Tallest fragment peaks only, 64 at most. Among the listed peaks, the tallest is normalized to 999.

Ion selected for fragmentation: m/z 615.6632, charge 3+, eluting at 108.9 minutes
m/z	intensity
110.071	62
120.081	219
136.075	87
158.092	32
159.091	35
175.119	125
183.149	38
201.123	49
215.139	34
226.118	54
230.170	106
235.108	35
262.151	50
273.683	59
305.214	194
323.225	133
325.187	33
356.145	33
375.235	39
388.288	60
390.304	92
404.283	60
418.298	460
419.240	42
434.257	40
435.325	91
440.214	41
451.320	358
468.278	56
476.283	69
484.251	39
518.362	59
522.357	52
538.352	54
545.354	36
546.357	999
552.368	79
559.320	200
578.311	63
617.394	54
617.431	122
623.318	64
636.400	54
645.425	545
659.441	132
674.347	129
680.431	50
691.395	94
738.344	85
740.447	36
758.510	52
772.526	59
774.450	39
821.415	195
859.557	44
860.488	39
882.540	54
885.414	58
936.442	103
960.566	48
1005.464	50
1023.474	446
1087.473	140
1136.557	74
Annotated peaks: 175.119 y1, 262.151 y2, 375.235 y3, 476.283 y4, 623.318 y5, 738.344 y6, 885.414 y7, 1087.473 y9, 418.298 b1, 546.357 b2, 645.425 b3, 758.510 b4, 960.566 b6, 158.092 y1-NH3, 559.320 y5-CH4SO, 674.347 y6-CH4SO, 821.415 y7-CH4SO, 936.442 y8-CH4SO, 1023.474 y9-CH4SO, 1136.557 y10-CH4SO, 390.304 a1, 518.362 a2, 617.431 a3, 201.123 internal-IS, 215.139 internal-TL, 120.081 immonium F, 305.214 cleaved tag
Proposed peptide: [+304.2071]-LQVISDFDM[+15.9949]TLSR [high]
Mods: a TMTpro tag on the N-terminus and oxidation on M9; Calculated mass: 1843.9674 Da; Precursor error: +0.2 ppm; Explained intensity: 66%; Bonds covered: 11 of 12; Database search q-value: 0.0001; Source protein: 7-methylguanosine phosphate-specific 5'-nucleotidase (Nt5c3b, Q3UFY7); Residues whose order the peaks leave open: S5-D6

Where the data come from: Sample origin: Mus musculus. The sample: material: chondrocytes; extract: total protein (unenriched); fraction: 07. Digestion: trypsin. Measured on Orbitrap Fusion Lumos.